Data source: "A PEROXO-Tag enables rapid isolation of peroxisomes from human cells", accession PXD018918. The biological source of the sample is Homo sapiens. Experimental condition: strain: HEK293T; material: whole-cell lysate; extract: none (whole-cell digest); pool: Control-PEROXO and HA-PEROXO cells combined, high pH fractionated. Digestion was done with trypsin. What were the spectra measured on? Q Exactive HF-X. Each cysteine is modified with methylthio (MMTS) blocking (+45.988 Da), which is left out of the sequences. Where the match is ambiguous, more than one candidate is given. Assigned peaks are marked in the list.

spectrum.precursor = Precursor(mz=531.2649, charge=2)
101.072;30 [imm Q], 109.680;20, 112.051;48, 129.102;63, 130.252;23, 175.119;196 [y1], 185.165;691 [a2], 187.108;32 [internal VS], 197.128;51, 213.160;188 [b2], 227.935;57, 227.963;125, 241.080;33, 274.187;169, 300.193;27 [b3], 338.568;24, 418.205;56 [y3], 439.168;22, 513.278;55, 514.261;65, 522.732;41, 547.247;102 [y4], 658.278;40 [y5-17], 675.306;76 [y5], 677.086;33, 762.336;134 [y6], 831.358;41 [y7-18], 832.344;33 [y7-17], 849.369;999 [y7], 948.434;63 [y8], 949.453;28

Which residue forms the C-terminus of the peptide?
Arginine, R.

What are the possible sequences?
LVSSQEQDR
Probability correct: 0.99

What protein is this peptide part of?
RB1-inducible coiled-coil protein 1 (RB1CC1, Q8TDY2), residues 1219 to 1227.